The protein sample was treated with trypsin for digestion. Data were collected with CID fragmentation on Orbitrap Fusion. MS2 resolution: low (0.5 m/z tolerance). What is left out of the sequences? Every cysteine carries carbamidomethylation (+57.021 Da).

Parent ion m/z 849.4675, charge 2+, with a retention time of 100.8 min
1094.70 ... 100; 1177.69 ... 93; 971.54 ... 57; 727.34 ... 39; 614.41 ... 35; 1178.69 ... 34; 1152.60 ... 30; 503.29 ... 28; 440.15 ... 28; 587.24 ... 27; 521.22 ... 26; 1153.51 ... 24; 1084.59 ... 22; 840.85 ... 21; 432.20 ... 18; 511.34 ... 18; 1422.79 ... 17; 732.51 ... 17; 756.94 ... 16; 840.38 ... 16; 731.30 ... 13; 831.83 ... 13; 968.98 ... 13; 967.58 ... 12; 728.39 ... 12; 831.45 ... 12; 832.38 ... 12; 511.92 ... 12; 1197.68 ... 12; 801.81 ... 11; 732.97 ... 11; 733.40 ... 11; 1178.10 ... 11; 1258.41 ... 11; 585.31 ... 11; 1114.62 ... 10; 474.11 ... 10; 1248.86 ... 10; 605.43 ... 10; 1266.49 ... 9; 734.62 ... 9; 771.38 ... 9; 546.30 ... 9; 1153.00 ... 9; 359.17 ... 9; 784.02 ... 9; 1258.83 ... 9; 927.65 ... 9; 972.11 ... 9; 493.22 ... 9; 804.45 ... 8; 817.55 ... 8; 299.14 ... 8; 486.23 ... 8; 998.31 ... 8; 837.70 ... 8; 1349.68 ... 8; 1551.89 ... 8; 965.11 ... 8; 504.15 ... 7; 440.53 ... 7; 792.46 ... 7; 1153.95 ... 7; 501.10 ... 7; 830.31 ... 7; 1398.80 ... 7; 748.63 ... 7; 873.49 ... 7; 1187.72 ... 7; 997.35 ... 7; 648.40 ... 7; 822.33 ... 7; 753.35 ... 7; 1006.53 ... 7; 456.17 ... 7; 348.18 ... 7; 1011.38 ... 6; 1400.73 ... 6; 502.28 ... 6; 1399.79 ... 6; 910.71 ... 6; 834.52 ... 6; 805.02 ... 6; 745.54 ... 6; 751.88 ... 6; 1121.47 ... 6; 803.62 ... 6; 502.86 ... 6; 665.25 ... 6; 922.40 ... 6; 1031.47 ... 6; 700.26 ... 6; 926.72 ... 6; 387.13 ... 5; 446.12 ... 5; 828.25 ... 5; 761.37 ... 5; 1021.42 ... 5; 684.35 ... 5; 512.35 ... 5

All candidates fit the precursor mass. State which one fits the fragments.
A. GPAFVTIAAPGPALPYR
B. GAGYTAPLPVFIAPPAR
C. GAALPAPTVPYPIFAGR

Answer: B

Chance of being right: 99%
Peak annotations: 440.15 is y4, 511.34 is y5, 771.38 is y7, 967.58 is y9, 1177.69 is y11, 1248.86 is y12, 1349.68 is y13, 756.94 is y14^2+, 521.22 is b6, 731.30 is b8, 1187.72 is b12, 753.35 is y7-18, 1551.89 is y15-18, 432.20 is b5-18, 503.29 is b6-18, 493.22 is a6 or y5-18, 840.38 is parent-18^2+